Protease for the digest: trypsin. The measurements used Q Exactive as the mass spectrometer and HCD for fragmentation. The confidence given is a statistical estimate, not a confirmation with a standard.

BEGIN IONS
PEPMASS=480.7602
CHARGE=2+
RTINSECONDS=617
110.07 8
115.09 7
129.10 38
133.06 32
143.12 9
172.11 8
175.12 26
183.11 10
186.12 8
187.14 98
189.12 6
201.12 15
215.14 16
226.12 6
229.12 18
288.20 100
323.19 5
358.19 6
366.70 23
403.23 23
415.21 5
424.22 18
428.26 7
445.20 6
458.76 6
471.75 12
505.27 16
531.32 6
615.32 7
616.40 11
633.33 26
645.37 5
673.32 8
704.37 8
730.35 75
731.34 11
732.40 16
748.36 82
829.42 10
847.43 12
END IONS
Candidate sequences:
* LDSNKDLR, near certain, 99%
Mods: none
Formula: C39H69N13O15
Share of listed intensity explained: 39%
Backbone bonds with an ion: 7 of 7
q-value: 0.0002
Measured neutral mass: 959.506 Da
Order taken from the database: none
Fragment matches:
ion	m/z
y1	175.12
y2	288.20
y3	403.23
y4	531.32
y5	645.37
y5 2+	323.19
y6	732.40
y6 2+	366.70
y7	847.43
y7 2+	424.22
b2	229.12
b6	673.32
y6-NH3 2+	358.19
y7-H2O	829.42
y7-H2O 2+	415.21
a2	201.12
prec-H2O 2+	471.75
internal-DSNK	445.20